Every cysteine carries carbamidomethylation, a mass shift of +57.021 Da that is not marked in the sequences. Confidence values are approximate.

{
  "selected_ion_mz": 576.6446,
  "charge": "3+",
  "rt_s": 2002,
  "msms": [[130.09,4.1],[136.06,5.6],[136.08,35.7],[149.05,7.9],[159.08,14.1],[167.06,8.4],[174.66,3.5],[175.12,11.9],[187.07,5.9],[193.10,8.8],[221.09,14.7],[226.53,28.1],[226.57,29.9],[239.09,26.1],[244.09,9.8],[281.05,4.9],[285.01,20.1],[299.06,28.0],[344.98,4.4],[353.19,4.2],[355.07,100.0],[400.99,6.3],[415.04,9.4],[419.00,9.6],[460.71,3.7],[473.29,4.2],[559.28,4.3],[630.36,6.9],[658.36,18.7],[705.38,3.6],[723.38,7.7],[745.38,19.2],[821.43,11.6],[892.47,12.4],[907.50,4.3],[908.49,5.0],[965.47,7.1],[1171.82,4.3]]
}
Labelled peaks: y1 (175.12), y4 (473.29), y6 (658.36), y7 (821.43), y8 (892.47), b7 (723.38), b9 (907.50), b7-H2O (705.38), b7-H2O 2+ (353.19), immonium Y (136.08)
Possible sequences:
#1 AAIHTQTLAYGQQGLR (good)
Error: +0.3 ppm
Explained intensity: 22%
Bond coverage: 6 of 15
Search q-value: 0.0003
Source protein: Calcium-transporting ATPase (FOMPIDRAFT_102065, S8F232)
Protein positions: 539-554
Neutral mass: 1726.912 Da
Residues whose order the peaks leave open: A1-T7, G11-Q12, Q13-L15
Looks chimeric with: DAGYDEVQVR [z=2] - b2 (187.07), b3 (244.09), y5 (630.36), y6 (745.38), y8 (965.47)

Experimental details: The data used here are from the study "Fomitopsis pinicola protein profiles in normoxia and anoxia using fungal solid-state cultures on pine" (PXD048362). The sample is from Fomitopsis pinicola. Proteins were subjected to digestion with trypsin. Spectra were acquired on Orbitrap Exploris 480.